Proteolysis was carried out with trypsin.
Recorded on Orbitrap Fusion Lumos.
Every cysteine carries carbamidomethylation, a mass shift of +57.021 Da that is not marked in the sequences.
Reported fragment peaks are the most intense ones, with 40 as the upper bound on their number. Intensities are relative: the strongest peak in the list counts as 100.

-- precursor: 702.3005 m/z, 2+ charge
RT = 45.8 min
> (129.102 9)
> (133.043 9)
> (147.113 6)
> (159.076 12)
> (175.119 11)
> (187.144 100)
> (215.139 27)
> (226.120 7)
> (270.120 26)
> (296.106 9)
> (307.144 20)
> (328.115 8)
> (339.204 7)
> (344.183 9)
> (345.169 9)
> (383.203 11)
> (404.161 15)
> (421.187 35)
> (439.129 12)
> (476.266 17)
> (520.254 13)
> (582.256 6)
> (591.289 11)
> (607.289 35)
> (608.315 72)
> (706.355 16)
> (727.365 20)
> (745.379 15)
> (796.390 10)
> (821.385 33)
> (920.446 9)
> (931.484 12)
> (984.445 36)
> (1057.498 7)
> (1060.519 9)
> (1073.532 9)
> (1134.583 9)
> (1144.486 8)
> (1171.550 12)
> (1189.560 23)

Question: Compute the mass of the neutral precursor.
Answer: Subtract 1.00728 from the m/z and multiply the result by 2: 1402.586 Da.

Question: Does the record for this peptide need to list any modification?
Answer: No modifications to list.

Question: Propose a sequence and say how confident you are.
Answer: TGTCYDVSVNCK, 99%

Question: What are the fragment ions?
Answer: 147.113 [y1]; 307.144 [y2]; 421.187 [y3]; 520.254 [y4]; 607.289 [y5]; 706.355 [y6]; 821.385 [y7]; 984.445 [y8]; 1144.486 [y9]; 159.076 [b2]; 129.102 [y1-H2O]; 404.161 [y3-NH3]; 345.169 [y6-NH3^2]; 439.129 [int CYD]; 133.043 [immonium C(cam)]